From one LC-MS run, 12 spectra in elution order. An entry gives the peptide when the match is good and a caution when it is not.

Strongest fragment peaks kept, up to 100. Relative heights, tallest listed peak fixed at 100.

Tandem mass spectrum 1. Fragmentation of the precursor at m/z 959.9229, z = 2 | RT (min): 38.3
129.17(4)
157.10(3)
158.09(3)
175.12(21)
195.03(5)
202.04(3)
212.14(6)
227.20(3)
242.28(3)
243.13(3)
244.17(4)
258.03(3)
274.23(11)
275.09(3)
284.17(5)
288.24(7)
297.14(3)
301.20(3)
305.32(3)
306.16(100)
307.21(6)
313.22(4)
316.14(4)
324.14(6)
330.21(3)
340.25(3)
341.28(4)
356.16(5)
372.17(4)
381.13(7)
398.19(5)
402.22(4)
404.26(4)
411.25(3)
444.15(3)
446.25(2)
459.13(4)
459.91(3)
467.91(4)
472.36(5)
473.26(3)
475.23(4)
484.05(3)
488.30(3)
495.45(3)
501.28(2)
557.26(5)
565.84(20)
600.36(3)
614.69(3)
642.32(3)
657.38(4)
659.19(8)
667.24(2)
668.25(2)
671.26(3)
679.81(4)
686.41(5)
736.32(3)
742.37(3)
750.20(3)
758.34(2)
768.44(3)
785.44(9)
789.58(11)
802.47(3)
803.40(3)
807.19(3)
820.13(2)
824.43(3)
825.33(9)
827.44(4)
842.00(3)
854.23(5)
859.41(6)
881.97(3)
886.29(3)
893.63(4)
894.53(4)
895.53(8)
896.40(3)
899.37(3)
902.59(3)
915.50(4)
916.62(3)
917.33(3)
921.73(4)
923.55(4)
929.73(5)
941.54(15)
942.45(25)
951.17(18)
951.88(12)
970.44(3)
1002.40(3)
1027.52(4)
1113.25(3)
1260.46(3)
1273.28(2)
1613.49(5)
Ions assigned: 175.12 -> y1 +R, 306.16 -> y2 +M, 917.33 -> y7, 565.84 -> y9^2 +GR, 679.81 -> y11^2 +IN[Deamidated], 212.14 -> b2 +NP, 341.28 -> b3 +E, 398.19 -> b4 +G, 1002.40 -> b9, 1260.46 -> b11 +EE, 157.10 -> y1-H2O, 288.24 -> y2-H2O, 404.26 -> y3-NH3, 642.32 -> y5-NH3, 899.37 -> y7-H2O, 195.03 -> b2-NH3, 324.14 -> b3-NH3, 381.13 -> b4-NH3, 657.38 -> b6-NH3, 313.22 -> a3, 789.58 -> y13^2 or b7, 951.17 -> precursor-H2O^2, 951.88 -> precursor-NH3^2
Candidates, best first:
1. NPEGYIN[Deamidated]GREEHTDMR (98%)
Formula: C78H119N25O30S; Matched intensity: 44%

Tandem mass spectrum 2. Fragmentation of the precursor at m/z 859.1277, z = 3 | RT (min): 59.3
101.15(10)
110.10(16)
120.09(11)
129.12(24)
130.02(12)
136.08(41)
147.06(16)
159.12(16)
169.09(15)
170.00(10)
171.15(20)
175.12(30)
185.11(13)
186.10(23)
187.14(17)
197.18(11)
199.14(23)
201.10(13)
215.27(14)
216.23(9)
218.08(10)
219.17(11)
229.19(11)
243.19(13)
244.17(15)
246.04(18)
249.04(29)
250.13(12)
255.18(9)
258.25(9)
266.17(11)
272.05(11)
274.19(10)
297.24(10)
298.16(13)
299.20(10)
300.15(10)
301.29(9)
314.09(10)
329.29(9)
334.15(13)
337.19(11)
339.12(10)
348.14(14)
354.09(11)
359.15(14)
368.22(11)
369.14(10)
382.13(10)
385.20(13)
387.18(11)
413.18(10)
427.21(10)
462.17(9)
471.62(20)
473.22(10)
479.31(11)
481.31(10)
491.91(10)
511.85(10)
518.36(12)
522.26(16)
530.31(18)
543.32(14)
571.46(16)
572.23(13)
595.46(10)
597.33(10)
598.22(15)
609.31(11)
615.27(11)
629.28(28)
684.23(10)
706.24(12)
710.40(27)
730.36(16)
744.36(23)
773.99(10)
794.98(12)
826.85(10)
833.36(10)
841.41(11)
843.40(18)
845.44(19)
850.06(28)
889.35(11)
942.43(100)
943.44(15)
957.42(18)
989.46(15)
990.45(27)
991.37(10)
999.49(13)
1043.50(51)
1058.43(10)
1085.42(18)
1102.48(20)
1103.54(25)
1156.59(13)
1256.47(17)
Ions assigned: 175.12 -> y1 +R, 274.19 -> y2 +V, 530.31 -> y4 +AK[Carbamidomethyl], 744.36 -> y6 +DV, 845.44 -> y7 +T, 942.43 -> y8 +P, 1043.50 -> y9 +T, 1156.59 -> y10 +L, 199.14 -> b2 +VV, 615.27 -> b5 +YRP, 730.36 -> b6 +D, 843.40 -> b7 +I, 957.42 -> b8 +N, 479.31 -> b8^2, 1085.42 -> b9 +Q, 543.32 -> b9^2, 1256.47 -> b11 +GN, 710.40 -> b12^2 +Y, 598.22 -> b5-NH3, 334.15 -> a3, 629.28 -> y5 or b11^2, 136.08 -> Y immonium, 943.44 -> y8 isotope
Candidates, best first:
1. VVYRPDINQGNYLTPTDVAK[Carbamidomethyl]VR (70%)

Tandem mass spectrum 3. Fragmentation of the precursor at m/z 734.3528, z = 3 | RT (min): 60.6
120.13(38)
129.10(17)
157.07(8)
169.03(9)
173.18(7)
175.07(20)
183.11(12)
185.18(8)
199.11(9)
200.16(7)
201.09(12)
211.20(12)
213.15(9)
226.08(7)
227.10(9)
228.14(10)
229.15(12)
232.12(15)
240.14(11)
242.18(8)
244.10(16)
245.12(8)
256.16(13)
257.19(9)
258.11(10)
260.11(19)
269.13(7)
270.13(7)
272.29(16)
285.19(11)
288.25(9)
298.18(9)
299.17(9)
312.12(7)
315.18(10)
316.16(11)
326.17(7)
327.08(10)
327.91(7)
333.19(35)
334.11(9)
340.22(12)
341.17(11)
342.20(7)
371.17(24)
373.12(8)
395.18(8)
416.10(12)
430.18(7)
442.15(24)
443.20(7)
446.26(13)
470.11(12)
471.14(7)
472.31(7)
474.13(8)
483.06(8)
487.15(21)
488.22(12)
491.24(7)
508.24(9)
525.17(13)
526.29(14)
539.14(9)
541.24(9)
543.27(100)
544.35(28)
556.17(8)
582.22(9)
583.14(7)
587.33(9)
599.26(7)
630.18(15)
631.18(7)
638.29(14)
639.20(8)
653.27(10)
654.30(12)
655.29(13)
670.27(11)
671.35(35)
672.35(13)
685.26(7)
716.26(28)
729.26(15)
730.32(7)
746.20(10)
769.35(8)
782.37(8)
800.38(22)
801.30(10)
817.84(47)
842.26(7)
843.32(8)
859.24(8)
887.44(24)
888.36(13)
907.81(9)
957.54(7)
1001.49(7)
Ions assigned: 175.07 -> y1 +R, 333.19 -> y3 +GT, 446.26 -> y4 +I, 543.27 -> y5 +P, 272.29 -> y5^2, 671.35 -> y6 +Q, 800.38 -> y7 +E, 887.44 -> y8 +S, 1001.49 -> y9 +N, 416.10 -> b4, 487.15 -> b5 +A, 746.20 -> b7 +C[Carbamidomethyl]V, 859.24 -> b8 +I, 157.07 -> y1-H2O, 258.11 -> y2-H2O, 315.18 -> y3-H2O, 316.16 -> y3-NH3, 526.29 -> y5-NH3, 654.30 -> y6-NH3, 782.37 -> y7-H2O, 470.11 -> b5-NH3, 630.18 -> b6-NH3, 729.26 -> b7-NH3, 842.26 -> b8-NH3, 120.13 -> F immonium, 544.35 -> y5 isotope, 631.18 -> b6-NH3 isotope, 672.35 -> y6 isotope, 730.32 -> b7-NH3 isotope, 801.30 -> y7 isotope, 888.36 -> y8 isotope
Candidates, best first:
1. FD[Dehydrated]GNAC[Carbamidomethyl]VILNNNSEQPIGTR (85%)
Formula: C92H145N29O32S; Matched intensity: 43%

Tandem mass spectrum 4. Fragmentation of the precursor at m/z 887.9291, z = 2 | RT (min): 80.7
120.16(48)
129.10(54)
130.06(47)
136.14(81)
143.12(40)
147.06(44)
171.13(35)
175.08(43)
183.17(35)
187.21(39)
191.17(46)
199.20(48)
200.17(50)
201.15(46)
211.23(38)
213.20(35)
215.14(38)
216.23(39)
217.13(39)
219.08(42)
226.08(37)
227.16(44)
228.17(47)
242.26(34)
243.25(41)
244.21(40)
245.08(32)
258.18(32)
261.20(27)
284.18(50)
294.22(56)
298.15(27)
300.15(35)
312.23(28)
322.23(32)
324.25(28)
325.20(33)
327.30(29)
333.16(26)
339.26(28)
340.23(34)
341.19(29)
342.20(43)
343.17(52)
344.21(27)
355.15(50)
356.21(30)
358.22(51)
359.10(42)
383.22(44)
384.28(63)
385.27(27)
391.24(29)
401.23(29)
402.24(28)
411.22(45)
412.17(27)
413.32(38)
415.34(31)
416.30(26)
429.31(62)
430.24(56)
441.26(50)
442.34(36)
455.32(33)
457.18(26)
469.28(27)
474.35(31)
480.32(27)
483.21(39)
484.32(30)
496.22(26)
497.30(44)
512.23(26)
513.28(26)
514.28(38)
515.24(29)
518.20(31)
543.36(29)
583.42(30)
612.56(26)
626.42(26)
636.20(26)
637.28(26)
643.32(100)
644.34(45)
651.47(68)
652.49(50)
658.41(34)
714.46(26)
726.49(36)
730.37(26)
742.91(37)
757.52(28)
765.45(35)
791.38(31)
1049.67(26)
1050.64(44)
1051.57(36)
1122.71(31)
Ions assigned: 147.06 -> y1 +K, 294.22 -> y2 +F, 441.26 -> y3 +F, 651.47 -> y5 +PL, 765.45 -> y6 +N, 1050.64 -> y9 +GVQ[Deamidated], 219.08 -> b2 +SM, 333.16 -> b3 +N, 129.10 -> y1-H2O, 636.20 -> b6-H2O, 637.28 -> b6-NH3, 191.17 -> a2, 626.42 -> a6, 120.16 -> F immonium, 136.14 -> Y immonium, 1051.57 -> y9 isotope
Candidates, best first:
1. SMNTGYAGVQ[Deamidated]NPLFFK (80%)
2. SMNTGYAGVQN[Deamidated]PLFFK (15%)
Positional isomers that this scan does not fully resolve.

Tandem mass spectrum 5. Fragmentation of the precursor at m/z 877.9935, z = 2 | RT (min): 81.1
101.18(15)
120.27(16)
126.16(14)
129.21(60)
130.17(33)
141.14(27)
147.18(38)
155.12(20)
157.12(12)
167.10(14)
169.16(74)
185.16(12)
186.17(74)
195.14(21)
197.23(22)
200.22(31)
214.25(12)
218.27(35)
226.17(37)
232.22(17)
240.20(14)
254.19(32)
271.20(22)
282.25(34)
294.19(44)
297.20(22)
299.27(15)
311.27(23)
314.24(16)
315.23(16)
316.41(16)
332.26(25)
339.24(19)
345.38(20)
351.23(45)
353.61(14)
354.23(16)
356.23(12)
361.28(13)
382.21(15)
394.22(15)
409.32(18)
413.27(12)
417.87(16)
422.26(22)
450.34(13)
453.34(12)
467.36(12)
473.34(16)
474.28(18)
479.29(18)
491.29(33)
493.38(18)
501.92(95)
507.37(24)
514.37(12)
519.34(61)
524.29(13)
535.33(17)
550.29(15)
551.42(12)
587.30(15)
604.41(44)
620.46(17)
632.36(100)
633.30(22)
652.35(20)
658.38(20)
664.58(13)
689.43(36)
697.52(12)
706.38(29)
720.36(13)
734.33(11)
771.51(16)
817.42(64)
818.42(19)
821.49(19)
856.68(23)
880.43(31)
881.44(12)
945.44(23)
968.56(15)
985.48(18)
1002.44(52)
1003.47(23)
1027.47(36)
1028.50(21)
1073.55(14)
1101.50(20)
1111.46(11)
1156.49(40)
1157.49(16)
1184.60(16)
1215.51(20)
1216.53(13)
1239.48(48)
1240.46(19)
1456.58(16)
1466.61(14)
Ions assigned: 232.22 -> y2 +GR, 361.28 -> y3 +E, 474.28 -> y4 +L, 587.30 -> y5 +L, 658.38 -> y6 +A, 771.51 -> y7 +L, 1184.60 -> y11, 1456.58 -> y14 +GNT, 821.49 -> y15^2 +K[Carbamidomethyl], 299.27 -> b2 +LK[Carbamidomethyl], 356.23 -> b3 +G, 157.12 -> y1-H2O, 282.25 -> b2-NH3, 339.24 -> b3-NH3, 453.34 -> b4-NH3, 271.20 -> a2
Candidates, best first:
1. LK[Carbamidomethyl]GNTGENLLALLEGR (40%)

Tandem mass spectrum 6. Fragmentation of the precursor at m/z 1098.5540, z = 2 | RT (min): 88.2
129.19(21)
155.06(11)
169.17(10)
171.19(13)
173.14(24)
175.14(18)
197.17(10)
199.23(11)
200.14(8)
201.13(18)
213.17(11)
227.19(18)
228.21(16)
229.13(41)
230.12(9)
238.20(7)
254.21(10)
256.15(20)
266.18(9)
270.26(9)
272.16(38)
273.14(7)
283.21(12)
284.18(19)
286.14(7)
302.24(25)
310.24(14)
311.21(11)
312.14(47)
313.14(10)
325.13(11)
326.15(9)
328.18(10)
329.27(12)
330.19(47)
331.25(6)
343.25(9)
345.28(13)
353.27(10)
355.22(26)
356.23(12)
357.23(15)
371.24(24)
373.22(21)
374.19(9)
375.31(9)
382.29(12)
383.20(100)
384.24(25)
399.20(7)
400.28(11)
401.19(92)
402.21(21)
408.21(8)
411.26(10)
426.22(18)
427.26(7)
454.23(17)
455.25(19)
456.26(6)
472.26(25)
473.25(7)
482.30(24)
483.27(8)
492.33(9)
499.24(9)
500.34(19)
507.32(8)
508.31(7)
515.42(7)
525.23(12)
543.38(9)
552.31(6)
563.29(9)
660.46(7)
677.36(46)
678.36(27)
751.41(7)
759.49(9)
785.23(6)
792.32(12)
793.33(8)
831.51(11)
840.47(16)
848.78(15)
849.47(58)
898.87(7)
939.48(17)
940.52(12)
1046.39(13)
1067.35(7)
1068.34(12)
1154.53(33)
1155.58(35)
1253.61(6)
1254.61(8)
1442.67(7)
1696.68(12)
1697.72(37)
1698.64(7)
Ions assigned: 175.14 -> y1 +R, 345.28 -> y3 +GI, 492.33 -> y4 +F, 563.29 -> y5 +A, 677.36 -> y6 +N, 792.32 -> y7 +D, 939.48 -> y8 +F, 1154.53 -> y10 +SQ, 1253.61 -> y11 +V, 229.13 -> b2 +VQ[Deamidated], 330.19 -> b3 +T, 401.19 -> b4 +A, 500.34 -> b5 +V, 270.26 -> y2-H2O, 328.18 -> y3-NH3, 660.46 -> y6-NH3, 312.14 -> b3-H2O, 383.20 -> b4-H2O, 482.30 -> b5-H2O, 201.13 -> a2, 302.24 -> a3, 373.22 -> a4, 472.26 -> a5, 402.21 -> b4 isotope, 793.33 -> y7 isotope, 940.52 -> y8 isotope
Candidates, best first:
1. VQ[Deamidated]TAVPGTSTVSQFDNAFGIR (70%)
2. VQTAVPGTSTVSQ[Deamidated]FDNAFGIR (20%)
Positional isomers that this scan does not fully resolve.

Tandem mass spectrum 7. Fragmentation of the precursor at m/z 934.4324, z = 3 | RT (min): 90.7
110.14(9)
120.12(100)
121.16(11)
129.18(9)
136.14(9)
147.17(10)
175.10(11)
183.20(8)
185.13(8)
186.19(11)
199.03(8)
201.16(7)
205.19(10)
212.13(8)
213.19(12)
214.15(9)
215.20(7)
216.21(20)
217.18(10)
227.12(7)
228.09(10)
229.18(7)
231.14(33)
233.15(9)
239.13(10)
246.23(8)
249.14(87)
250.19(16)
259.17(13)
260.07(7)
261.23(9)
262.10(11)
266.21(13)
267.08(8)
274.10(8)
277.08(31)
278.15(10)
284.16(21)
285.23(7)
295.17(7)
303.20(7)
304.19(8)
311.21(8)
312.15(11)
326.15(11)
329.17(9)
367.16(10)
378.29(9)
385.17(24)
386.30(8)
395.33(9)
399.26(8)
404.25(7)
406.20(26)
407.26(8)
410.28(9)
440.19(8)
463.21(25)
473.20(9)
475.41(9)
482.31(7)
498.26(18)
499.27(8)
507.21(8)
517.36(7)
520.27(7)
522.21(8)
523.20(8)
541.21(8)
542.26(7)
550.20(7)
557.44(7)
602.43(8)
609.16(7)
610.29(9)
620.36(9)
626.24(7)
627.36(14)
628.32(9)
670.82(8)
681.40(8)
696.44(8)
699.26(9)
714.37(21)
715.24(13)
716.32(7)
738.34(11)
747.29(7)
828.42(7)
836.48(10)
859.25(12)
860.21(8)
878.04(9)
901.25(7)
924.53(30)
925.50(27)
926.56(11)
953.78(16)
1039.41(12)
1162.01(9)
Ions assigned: 147.17 -> y1 +K, 284.16 -> y2 +H, 385.17 -> y3 +T, 498.26 -> y4 +I, 627.36 -> y5 +E, 714.37 -> y6 +S, 924.53 -> y8 +PL, 1039.41 -> y9 +N[Deamidated], 520.27 -> y9^2, 277.08 -> b2 +EF, 367.16 -> y3-H2O, 610.29 -> y5-NH3, 406.20 -> b3-H2O, 463.21 -> b4-H2O, 550.20 -> b5-H2O, 249.14 -> a2, 110.14 -> H immonium, 120.12 -> F immonium, 386.30 -> y3 isotope, 407.26 -> b3-H2O isotope, 499.27 -> y4 isotope
Candidates, best first:
1. EFFGSSQLSQFM[Oxidation]DQNN[Deamidated]PLSEITHK (50%)

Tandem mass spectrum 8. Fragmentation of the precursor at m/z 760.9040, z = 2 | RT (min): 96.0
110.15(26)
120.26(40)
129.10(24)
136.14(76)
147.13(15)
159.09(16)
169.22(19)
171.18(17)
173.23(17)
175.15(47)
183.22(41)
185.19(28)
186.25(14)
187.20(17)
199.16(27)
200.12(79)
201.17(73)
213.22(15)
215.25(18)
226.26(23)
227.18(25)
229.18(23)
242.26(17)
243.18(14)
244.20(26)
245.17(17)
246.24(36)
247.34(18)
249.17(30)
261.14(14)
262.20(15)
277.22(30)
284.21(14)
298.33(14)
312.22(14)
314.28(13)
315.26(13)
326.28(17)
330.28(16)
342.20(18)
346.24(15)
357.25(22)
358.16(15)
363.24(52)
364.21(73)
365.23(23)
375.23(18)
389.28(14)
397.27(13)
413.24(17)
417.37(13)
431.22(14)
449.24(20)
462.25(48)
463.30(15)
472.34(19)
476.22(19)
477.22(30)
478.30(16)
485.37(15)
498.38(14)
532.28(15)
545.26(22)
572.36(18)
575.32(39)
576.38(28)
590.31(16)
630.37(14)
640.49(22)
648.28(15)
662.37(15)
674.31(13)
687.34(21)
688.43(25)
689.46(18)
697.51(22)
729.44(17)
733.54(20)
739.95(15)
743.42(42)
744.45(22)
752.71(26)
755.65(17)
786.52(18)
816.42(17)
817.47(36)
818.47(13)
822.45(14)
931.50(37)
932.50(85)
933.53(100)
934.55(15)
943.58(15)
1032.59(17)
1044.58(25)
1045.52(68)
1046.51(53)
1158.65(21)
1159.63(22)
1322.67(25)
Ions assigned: 175.15 -> y1 +R, 246.24 -> y2 +A, 375.23 -> y3 +E, 462.25 -> y4 +S, 575.32 -> y5 +L, 688.43 -> y6 +L, 817.47 -> y7 +Q[Deamidated], 932.50 -> y8 +D, 1045.52 -> y9 +I, 1158.65 -> y10 +L, 200.12 -> b2 +AQ, 363.24 -> b3 +Y, 476.22 -> b4 +L, 229.18 -> y2-NH3, 357.25 -> y3-H2O, 346.24 -> b3-NH3, 572.36 -> b5-NH3, 687.34 -> b6-NH3, 816.42 -> b7-NH3, 136.14 -> Y immonium, 463.30 -> y4 isotope, 818.47 -> y7 isotope, 1046.51 -> y9 isotope
Candidates, best first:
1. AQYLIDQ[Deamidated]LLSEAR (95%)
Formula: C67H109N17O23; Matched intensity: 33%

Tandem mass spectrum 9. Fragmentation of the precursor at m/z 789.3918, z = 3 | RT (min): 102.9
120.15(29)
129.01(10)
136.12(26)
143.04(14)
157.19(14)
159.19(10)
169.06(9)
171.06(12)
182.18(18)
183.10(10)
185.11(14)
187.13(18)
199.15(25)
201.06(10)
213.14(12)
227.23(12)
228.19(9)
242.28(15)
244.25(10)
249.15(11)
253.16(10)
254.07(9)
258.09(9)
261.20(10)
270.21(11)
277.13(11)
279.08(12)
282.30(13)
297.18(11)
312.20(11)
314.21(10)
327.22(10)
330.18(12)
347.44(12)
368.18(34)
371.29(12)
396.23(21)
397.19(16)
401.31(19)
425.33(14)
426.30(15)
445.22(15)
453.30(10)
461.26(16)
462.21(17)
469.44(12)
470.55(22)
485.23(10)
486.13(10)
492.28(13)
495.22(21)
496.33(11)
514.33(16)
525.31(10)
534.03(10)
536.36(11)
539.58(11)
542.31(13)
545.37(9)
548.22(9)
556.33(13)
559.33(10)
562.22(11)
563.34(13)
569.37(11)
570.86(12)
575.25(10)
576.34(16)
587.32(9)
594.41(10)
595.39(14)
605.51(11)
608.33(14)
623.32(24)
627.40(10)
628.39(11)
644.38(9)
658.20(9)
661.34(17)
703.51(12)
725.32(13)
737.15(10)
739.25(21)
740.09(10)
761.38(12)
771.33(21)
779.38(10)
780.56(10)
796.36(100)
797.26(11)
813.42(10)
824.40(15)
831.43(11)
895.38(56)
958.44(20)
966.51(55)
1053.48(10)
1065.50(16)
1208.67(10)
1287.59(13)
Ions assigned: 461.26 -> y4, 576.34 -> y5 +D, 796.36 -> y7 +GY, 895.38 -> y8 +V, 966.51 -> y9 +A, 1208.67 -> y11 +EI, 396.23 -> b5, 453.30 -> b6 +G, 623.32 -> b8 +GL, 958.44 -> b11 +STM[Oxidation], 536.36 -> b12^2 +L, 1287.59 -> b14 +SE, 644.38 -> b14^2, 330.18 -> y3-NH3, 559.33 -> y5-NH3, 779.38 -> y7-NH3, 368.18 -> a5, 129.01 -> b2 or y1-H2O, 136.12 -> Y immonium, 797.26 -> y7 isotope
Candidates, best first:
1. AGN[Ammonia-loss]GLGGLSTM[Oxidation]LSEIAVGYDNSLK (65%)

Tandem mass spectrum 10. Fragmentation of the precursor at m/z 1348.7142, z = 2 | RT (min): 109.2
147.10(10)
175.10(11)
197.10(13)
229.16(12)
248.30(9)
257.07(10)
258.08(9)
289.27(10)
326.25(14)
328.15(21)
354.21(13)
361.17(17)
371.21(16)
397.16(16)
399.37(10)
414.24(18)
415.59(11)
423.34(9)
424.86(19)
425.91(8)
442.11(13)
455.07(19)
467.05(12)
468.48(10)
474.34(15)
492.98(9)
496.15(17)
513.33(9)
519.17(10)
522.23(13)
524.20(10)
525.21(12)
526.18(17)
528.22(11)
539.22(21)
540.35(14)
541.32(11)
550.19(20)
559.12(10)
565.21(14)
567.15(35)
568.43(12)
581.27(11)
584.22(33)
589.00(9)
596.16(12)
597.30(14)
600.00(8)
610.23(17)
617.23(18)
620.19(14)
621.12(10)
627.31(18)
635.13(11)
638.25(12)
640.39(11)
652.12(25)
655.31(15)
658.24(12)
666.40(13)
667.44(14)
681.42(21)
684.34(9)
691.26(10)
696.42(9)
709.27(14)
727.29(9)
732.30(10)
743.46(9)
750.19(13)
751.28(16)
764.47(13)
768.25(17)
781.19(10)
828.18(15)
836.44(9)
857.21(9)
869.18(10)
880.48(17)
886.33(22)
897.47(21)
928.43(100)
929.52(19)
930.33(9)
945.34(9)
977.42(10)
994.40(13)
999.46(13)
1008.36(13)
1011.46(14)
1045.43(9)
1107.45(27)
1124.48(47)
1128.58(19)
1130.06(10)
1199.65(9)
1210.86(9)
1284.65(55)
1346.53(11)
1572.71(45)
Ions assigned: 147.10 -> y1 +K, 361.17 -> y3 +IT, 474.34 -> y4 +L, 732.30 -> y6 +EE, 928.43 -> y8 +PV, 1128.58 -> y10 +SL, 1199.65 -> y11 +A, 1572.71 -> y14 +PEF, 328.15 -> b3 +VNN, 513.33 -> b5 +AN, 584.22 -> b6 +A, 655.31 -> b7 +A, 768.25 -> b8 +L, 897.47 -> b9 +E, 1011.46 -> b10 +N, 1124.48 -> b11 +L, 197.10 -> b2-NH3, 496.15 -> b5-NH3, 567.15 -> b6-NH3, 638.25 -> b7-NH3, 751.28 -> b8-NH3, 994.40 -> b10-NH3, 1107.45 -> b11-NH3, 371.21 -> a4, 627.31 -> a7, 929.52 -> y8 isotope
Candidates, best first:
1. VNNANAALENLPEFASLPVEELITK (99%)
Formula: C120H194N30O40; Matched intensity: 38%

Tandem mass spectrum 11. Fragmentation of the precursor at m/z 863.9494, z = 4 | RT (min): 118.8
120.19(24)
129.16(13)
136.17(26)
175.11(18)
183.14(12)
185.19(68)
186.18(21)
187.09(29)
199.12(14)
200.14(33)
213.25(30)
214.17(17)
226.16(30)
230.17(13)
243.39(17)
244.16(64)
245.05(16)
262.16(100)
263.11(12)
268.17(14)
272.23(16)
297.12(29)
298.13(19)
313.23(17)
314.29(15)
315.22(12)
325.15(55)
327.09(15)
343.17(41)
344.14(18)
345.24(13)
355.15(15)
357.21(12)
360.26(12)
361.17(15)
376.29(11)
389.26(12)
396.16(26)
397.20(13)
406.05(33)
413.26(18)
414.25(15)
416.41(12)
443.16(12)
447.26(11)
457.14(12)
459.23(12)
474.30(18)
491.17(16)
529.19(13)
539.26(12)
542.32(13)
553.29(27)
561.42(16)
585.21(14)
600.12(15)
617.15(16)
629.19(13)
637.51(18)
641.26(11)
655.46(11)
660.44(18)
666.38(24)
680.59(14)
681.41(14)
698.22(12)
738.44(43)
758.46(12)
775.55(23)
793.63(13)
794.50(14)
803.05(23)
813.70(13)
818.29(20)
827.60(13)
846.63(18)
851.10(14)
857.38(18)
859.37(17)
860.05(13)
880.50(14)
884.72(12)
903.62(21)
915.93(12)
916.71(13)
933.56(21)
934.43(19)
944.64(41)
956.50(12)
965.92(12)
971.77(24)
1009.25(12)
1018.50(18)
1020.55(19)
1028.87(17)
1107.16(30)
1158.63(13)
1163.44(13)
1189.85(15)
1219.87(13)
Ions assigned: 175.11 -> y1 +R, 262.16 -> y2 +S, 561.42 -> y5 +ALD, 660.44 -> y6 +V, 775.55 -> y7 +D, 903.62 -> y8 +K, 1018.50 -> y9 +D, 1020.55 -> y18^2, 1163.44 -> y21^2 +LGD, 1219.87 -> y22^2 +L, 244.16 -> b2 +EN, 343.17 -> b3 +V, 542.32 -> b5 +AQ, 655.46 -> b6 +L, 758.46 -> y7-NH3, 226.16 -> b2-H2O, 325.15 -> b3-H2O, 120.19 -> F immonium
Candidates, best first:
1. ENVAQLFNVLLGDSH[Carbamidomethyl]GLNIETLDKDVALDSR (65%)

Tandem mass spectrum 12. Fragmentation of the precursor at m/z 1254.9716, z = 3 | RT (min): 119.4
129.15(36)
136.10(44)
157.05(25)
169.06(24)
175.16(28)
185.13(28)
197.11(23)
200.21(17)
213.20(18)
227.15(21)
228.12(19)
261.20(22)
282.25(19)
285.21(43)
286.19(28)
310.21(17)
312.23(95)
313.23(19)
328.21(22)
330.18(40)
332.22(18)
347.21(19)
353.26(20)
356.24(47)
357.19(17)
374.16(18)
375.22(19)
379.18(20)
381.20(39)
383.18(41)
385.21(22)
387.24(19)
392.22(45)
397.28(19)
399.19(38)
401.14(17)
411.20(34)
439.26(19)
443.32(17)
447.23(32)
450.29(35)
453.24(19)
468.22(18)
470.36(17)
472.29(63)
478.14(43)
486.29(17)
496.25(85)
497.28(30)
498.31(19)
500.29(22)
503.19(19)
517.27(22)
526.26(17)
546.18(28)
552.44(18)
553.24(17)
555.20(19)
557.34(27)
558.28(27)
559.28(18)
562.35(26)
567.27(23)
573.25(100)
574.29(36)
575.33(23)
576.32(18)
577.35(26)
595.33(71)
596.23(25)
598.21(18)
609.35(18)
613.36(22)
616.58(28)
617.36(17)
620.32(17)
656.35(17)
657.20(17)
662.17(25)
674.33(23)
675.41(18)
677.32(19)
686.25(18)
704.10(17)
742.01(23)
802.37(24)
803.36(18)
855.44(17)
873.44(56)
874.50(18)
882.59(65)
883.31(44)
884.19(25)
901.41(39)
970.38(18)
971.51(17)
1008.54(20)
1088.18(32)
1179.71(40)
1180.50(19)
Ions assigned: 175.16 -> y1 +R, 375.22 -> y3 +AE, 472.29 -> y4 +P, 573.25 -> y5 +T, 873.44 -> y8 +GKD, 970.38 -> y9 +D[Dehydrated], 656.35 -> y12^2 +ILD, 742.01 -> y14^2 +NG, 882.59 -> y17^2 +PAI, 1179.71 -> y23^2, 285.21 -> b3 +GVQ, 356.24 -> b4 +A, 503.19 -> b5 +M[Oxidation], 802.37 -> b8 +LDA, 901.41 -> b9 +V, 855.44 -> y8-H2O, 129.15 -> a2, 328.21 -> a4, 157.05 -> b2 or y1-H2O, 136.10 -> Y immonium, 574.29 -> y5 isotope, 874.50 -> y8 isotope
Candidates, best first:
1. GVQAM[Oxidation]LDAVIDYLPSPVDVPAINGILDD[Dehydrated]GKDTPAER (20%)
2. GVQAM[Oxidation]LDAVIDYLPSPVDVPAINGILDDGKD[Dehydrated]TPAER (10%)
3. GVQAM[Oxidation]LDAVIDYLPSPVDVPAINGILD[Dehydrated]DGKDTPAER (5%)
Positional isomers that this scan does not fully resolve.

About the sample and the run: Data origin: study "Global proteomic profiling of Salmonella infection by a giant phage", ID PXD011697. Species: Salmonella phage SPN3US. Conditions of this sample: material: cells; medium: M9CA medium with glucose. Proteins were proteolysed with trypsin. The spectra were recorded on Orbitrap Fusion Lumos. Fragments were measured at unit resolution, so match them within 0.5 m/z.